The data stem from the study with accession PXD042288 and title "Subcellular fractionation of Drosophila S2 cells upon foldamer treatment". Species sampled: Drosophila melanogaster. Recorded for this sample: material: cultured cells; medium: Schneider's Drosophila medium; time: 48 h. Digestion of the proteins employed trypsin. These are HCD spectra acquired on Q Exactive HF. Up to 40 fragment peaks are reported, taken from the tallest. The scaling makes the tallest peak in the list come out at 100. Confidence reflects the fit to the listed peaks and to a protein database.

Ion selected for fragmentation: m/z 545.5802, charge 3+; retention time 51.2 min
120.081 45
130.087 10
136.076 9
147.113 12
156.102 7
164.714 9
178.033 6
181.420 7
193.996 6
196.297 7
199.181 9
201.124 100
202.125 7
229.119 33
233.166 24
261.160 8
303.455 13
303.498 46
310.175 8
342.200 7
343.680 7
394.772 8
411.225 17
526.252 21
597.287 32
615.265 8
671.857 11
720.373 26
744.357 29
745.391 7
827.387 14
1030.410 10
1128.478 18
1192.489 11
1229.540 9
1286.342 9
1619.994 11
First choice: DIITGDEM[+15.9949]FADTYK
Match confidence: 99%
Other contenders: none
Mods: oxidation on M8
Calculated mass: 1633.7182 Da
Precursor error: +0.4 ppm
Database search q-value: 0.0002
Precursor neutral mass: 1633.719 Da
Stretches of unproven order: D1-I2, G5-M8
Matched peaks:
120.081 45 F immonium
130.087 10 y1-NH3+
136.076 9 Y immonium
147.113 12 y1+
156.102 7 n/a
164.714 9 n/a
178.033 6 n/a
181.420 7 n/a
193.996 6 n/a
196.297 7 n/a
199.181 9 n/a
201.124 100 a2+
202.125 7 a2+ isotope
229.119 33 b2+
233.166 24 n/a
261.160 8 n/a
303.455 13 n/a
303.498 46 n/a
310.175 8 y2+
342.200 7 b3+
343.680 7 n/a
394.772 8 n/a
411.225 17 y3+
526.252 21 y4+
597.287 32 y5+
615.265 8 n/a
671.857 11 n/a
720.373 26 n/a
744.357 29 y6+
745.391 7 n/a
827.387 14 n/a
1030.410 10 n/a
1128.478 18 n/a
1192.489 11 y10+
1229.540 9 y11-CH4SO+
1286.342 9 n/a
1619.994 11 n/a